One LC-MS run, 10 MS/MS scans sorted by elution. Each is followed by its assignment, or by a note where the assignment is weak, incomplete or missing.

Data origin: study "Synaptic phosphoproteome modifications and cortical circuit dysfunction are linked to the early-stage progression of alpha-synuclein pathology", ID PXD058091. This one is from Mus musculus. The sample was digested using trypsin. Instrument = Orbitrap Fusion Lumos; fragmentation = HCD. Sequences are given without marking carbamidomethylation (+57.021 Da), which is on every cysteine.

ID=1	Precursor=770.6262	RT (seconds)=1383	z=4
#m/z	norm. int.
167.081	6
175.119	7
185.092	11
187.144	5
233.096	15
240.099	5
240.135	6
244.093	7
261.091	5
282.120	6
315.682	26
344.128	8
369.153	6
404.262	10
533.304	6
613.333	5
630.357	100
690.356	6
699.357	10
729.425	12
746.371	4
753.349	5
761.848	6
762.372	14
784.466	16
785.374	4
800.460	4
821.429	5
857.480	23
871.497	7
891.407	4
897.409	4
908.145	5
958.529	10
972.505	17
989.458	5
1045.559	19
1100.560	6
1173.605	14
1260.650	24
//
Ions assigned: no ion series assigned
Plausible peptides: no peptide assigned
Neutral mass: 3078.476 Da

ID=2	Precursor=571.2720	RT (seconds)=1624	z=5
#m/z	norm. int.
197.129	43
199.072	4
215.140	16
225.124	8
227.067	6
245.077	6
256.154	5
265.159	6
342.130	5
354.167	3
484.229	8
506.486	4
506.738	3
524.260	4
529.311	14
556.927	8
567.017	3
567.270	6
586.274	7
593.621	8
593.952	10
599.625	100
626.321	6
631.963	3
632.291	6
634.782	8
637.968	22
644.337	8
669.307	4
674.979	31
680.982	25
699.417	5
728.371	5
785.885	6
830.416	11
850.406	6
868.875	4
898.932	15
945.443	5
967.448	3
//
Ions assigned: no ion series assigned
Plausible peptides: no reliable match
Neutral mass: 2851.324 Da

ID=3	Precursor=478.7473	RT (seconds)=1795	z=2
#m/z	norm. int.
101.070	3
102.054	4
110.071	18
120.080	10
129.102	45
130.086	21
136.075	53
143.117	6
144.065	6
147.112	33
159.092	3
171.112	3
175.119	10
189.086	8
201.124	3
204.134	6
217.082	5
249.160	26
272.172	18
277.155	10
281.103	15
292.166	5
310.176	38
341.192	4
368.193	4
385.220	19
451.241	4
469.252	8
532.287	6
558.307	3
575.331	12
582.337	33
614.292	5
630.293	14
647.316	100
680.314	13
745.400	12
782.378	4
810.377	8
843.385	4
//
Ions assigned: y1 at 147.112 | y2 at 310.176 | b3 at 385.220 | b4 at 532.287 | b5 at 647.316 | b6 at 810.377 | y1-H2O at 129.102 | y1-NH3 at 130.086 | y2-H2O at 292.166 | y6-H2O at 782.378 | b3-NH3 at 368.193 | b5-NH3 at 630.293 | imm(F) at 120.080 | imm(Y) at 136.075
Plausible peptides: {"RLDFDYK": 0.75}
Neutral mass: 955.480 Da

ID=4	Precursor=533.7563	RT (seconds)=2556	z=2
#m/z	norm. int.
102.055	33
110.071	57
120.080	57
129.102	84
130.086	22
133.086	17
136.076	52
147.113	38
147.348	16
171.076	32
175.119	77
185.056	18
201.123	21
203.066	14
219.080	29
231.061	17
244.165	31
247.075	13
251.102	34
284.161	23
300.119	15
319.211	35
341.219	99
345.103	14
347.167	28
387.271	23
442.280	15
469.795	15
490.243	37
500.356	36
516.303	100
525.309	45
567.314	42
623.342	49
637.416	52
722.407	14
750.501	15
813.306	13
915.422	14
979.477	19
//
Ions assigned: y1 at 147.113 | y5 at 623.342 | y6 at 722.407 | b2 at 231.061 | b3 at 345.103 | y1-H2O at 129.102 | y1-NH3 at 130.086 | a2 at 203.066 | imm(E) at 102.055 | imm(Y) at 136.076
Plausible peptides: {"DDNVAEYLK": 0.85}
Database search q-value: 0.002; Neutral mass: 1065.498 Da; Order not shown by the fragments: A5-L8

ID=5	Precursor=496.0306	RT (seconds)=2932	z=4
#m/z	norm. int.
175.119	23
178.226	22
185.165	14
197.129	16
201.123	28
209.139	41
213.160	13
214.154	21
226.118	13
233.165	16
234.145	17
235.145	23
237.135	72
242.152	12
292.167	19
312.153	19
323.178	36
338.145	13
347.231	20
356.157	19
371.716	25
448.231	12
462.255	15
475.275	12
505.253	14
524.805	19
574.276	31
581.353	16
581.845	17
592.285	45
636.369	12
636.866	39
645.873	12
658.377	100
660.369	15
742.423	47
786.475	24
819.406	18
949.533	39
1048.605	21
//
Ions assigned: no ion series assigned
Plausible peptides: unassigned
Neutral mass: 1980.093 Da

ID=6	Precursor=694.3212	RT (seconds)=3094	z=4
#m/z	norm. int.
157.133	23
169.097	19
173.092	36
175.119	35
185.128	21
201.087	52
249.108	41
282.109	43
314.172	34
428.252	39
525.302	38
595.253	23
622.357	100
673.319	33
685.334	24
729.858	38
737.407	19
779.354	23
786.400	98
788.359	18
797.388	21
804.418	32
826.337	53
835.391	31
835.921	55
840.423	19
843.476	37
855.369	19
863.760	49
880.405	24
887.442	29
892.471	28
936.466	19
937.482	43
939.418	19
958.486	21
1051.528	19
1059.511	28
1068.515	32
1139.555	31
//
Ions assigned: y4 at 428.252 | y5 at 525.302 | y6 at 622.357 | b9 at 1059.511 | y3-NH3 at 314.172 | y8-NH3 at 804.418 | y10-NH3 at 958.486 | b7-NH3 at 840.423
Plausible peptides: {"FPVREDLSDVT(ph)DEDTGPAQPPPPSK": 0.25, "FPVREDLSDVTDEDT(ph)GPAQPPPPSK": 0.20, "FPVREDLS(ph)DVTDEDTGPAQPPPPSK": 0.10}
Localization is not certain.
Neutral mass: 2773.256 Da

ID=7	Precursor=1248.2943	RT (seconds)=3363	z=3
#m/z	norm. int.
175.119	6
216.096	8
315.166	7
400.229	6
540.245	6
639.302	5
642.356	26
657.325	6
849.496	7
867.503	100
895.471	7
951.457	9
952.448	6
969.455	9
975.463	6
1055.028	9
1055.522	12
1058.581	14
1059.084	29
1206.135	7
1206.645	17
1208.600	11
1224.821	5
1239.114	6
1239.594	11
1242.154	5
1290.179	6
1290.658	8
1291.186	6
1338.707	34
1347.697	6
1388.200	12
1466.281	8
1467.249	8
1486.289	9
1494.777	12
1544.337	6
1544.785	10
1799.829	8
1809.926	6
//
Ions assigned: y1 at 175.119 | y3 at 400.229 | y8 at 867.503 | y20²⁺ at 1058.581 | y24²⁺ at 1290.658 | b7 at 657.325 | b11 at 969.455 | y8-H2O at 849.496 | y23-H3PO4²⁺ at 1206.135 | y25-H3PO4²⁺ at 1290.179 | y26-H3PO4²⁺ at 1338.707 | y29-H3PO4²⁺ at 1466.281 | y30-H3PO4²⁺ at 1494.777 | y31-H3PO4²⁺ at 1544.337 | b6-H2O at 540.245 | b7-H2O at 639.302 | b11-H2O at 951.457 | b11-NH3 at 952.448 | a3 at 216.096 | int. VSQ at 315.166 | y20²⁺ 13C at 1059.084 | y23-H3PO4²⁺ 13C at 1206.645
Plausible peptides: {"GEGVSQVGPGTPPAPES(ph)PRKPISGVQGNDPGISLPQR": 0.90}
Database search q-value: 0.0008; Neutral mass: 3741.861 Da; Order not shown by the fragments: G1-V7, G8-T11, A14-S17, P18-D29, P30-L34, P35-Q36

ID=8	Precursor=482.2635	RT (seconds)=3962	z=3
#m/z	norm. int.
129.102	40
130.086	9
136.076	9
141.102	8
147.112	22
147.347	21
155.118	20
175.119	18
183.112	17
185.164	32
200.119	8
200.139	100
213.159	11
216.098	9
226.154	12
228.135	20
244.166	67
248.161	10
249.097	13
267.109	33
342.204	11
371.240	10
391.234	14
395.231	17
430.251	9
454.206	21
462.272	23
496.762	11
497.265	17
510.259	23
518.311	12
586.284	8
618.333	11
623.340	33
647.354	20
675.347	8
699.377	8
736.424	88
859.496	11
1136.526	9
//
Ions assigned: y1 at 175.119 | y3 at 371.240 | y4 at 518.311 | y5 at 647.354 | y7 at 859.496 | y7²⁺ at 430.251 | b5 at 586.284 | b6 at 699.377
Plausible peptides: {"DKINDLVEFPVR": 0.85}
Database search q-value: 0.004; Neutral mass: 1443.769 Da; Order not shown by the fragments: D1-D5, P10-V11

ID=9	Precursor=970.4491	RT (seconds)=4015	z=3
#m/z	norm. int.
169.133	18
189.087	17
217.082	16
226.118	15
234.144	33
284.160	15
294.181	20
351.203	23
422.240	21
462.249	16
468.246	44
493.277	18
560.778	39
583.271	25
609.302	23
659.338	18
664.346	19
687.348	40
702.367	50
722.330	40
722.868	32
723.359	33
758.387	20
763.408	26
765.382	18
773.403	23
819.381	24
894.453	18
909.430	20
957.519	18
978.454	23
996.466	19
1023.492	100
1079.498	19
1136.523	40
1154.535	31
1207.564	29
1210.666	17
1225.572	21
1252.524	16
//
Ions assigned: y2 at 234.144 | y4 at 468.246 | y5 at 583.271 | y12 at 1252.524 | b2 at 189.087 | b6 at 664.346 | b7 at 763.408 | b8 at 894.453 | b9 at 1023.492 | b10²⁺ at 560.778 | b11²⁺ at 609.302 | b13²⁺ at 687.348 | b14²⁺ at 722.868 | b15²⁺ at 758.387 | y7-H3PO4 at 765.382 | y9-H3PO4 at 909.430 | y10-H3PO4 at 996.466 | y12-H3PO4 at 1154.535 | y13-H3PO4 at 1225.572 | b3-H2O at 284.160 | int. PQ at 226.118 | int. PPV at 294.181 | int. PPVG at 351.203 | int. PPVGA at 422.240 | int. PQHV at 462.249 | int. PPVGAA at 493.277 | int. PQHVME at 722.330
Plausible peptides: {"TSLPQHVMEPPVGAAAAGTSGSS(ph)LDSFSK": 0.75, "TSLPQHVMEPPVGAAAAGTSGS(ph)SLDSFSK": 0.20}
Localization is not certain.
Neutral mass: 2908.325 Da

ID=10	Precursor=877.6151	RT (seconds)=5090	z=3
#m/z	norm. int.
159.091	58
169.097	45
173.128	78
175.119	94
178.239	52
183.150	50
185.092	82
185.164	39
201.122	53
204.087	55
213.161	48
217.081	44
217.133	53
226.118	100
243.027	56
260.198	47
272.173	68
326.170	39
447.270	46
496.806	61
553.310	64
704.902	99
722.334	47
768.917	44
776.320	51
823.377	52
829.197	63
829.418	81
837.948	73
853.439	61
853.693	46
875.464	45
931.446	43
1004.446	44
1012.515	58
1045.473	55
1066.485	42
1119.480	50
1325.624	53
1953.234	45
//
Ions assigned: no ion series assigned
Plausible peptides: not identified
Neutral mass: 2629.823 Da